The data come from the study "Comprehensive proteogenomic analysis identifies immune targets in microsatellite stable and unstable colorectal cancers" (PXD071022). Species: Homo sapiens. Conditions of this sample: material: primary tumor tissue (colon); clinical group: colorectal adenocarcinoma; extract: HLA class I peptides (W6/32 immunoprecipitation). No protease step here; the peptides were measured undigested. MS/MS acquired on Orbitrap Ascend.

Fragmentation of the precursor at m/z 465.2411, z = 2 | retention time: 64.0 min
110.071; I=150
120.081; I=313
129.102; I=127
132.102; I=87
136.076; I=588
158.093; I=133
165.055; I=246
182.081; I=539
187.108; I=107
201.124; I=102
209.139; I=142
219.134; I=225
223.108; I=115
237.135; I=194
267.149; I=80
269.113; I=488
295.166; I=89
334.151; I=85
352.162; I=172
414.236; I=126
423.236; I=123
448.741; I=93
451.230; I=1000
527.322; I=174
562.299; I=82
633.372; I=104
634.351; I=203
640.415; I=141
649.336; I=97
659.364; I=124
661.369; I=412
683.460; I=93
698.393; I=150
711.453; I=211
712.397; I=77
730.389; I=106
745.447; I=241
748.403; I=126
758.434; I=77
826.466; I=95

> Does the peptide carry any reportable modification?
None.

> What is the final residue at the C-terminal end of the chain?
Y (tyrosine).

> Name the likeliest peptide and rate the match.
HVDVPLSY
How sure: very strong, 99%
Close rivals: none in contention

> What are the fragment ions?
{"451.230": "b4", "136.076": "immonium Y", "182.081": "y1", "269.113": "y2", "661.369": "b6", "237.135": "b2", "352.162": "b3", "110.071": "immonium H", "209.139": "a2", "748.403": "b7", "423.236": "a4", "730.389": "b7-H2O", "633.372": "a6", "201.124": "int LS", "334.151": "b3-H2O"}